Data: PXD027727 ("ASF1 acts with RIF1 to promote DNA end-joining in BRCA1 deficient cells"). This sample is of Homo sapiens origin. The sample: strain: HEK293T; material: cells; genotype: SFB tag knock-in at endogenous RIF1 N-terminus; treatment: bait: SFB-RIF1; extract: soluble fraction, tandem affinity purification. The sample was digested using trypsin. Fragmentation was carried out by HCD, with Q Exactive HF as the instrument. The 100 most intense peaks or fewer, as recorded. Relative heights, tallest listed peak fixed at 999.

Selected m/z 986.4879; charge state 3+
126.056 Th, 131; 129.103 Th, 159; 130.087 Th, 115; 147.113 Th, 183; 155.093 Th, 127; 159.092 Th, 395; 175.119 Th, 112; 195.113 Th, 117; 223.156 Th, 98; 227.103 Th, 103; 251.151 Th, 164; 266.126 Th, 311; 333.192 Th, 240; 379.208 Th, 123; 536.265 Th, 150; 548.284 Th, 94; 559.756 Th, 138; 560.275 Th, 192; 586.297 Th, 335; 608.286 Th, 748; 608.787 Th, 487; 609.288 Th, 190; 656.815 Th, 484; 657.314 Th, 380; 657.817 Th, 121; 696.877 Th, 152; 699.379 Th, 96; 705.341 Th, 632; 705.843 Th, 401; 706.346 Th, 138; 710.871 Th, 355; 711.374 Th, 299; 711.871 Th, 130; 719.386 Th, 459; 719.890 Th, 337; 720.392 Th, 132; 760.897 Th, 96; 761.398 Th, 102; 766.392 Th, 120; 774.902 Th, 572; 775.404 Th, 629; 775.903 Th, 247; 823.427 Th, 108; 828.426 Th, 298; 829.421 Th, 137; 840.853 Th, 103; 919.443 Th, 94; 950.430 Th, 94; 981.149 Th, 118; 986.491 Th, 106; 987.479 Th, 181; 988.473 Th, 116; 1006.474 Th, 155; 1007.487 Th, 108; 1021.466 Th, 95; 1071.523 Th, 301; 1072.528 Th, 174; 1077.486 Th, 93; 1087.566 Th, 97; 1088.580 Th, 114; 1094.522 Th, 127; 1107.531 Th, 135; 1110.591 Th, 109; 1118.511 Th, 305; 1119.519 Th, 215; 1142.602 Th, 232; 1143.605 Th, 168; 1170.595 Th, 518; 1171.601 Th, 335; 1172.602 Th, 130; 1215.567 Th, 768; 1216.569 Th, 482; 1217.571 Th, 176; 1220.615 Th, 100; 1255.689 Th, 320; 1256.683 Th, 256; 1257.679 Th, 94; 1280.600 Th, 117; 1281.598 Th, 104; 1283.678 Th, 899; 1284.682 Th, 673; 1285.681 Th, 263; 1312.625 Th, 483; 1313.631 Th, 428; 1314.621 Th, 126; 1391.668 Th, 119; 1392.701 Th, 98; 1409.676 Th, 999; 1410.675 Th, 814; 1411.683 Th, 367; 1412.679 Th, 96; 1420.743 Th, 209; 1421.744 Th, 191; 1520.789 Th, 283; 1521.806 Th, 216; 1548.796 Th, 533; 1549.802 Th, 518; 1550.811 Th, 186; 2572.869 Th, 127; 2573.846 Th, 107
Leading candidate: SIRNDIEWGVLHQPPPPAGSEEGSAWK
Estimated confidence: very high, 99%
Modifications: none
Elemental formula: C132H197N37O41
Monoisotopic mass: 2956.4468 Da
Backbone bonds with an ion: 16 of 26
Protein match: Mid1-interacting protein 1 (MID1IP1, Q9NPA3)
Protein positions: 96-122
Residues whose order the peaks leave open: S1-D5, W8-G9, G19-E22, G23-A25
Peak identities: y1 = 147.113 | y2 = 333.192 | y5 = 548.284 | y9 = 950.430 | y10 = 1021.466 | y11 = 1118.511 | y11(2+) = 559.756 | y12 = 1215.567 | y12(2+) = 608.286 | y13 = 1312.625 | y13(2+) = 656.815 | y14 = 1409.676 | y14(2+) = 705.341 | b5 = 586.297 | b6 = 699.379 | b7 = 828.426 | b9 = 1071.523 | b9(2+) = 536.265 | b10 = 1170.595 | b11 = 1283.678 | b12 = 1420.743 | b12(2+) = 710.871 | b13 = 1548.796 | b13(2+) = 774.902 | b14(2+) = 823.427 | y1-H2O = 129.103 | y1-NH3 = 130.087 | y14-H2O = 1391.668 | b13-NH3(2+) = 766.392 | a10 = 1142.602 | a11 = 1255.689 | p(3+) = 986.491 | PP internal = 195.113 | LH-CO internal = 223.156 | LH internal = 251.151 | HQ internal = 266.126 | LHQ internal = 379.208 | imm. W = 159.092 | y12(2+) 13C = 608.787 | y12(2+) 13C2 = 609.288 | y13(2+) 13C = 657.314 | y13(2+) 13C2 = 657.817 | y14(2+) 13C = 705.843 | y14(2+) 13C2 = 706.346 | b12(2+) 13C = 711.374 | b12(2+) 13C2 = 711.871 | b13(2+) 13C = 775.404 | b13(2+) 13C2 = 775.903 | b9 13C = 1072.528 | y11 13C = 1119.519 | a10 13C = 1143.605 | b10 13C = 1171.601 | b10 13C2 = 1172.602 | y12 13C = 1216.569 | y12 13C2 = 1217.571 | a11 13C = 1256.683 | a11 13C2 = 1257.679 | b11 13C = 1284.682 | b11 13C2 = 1285.681 | y13 13C = 1313.631 | y14 13C = 1410.675 | y14 13C2 = 1411.683 | y14 13C3 = 1412.679 | b12 13C = 1421.744 | b13 13C = 1549.802 | b13 13C2 = 1550.811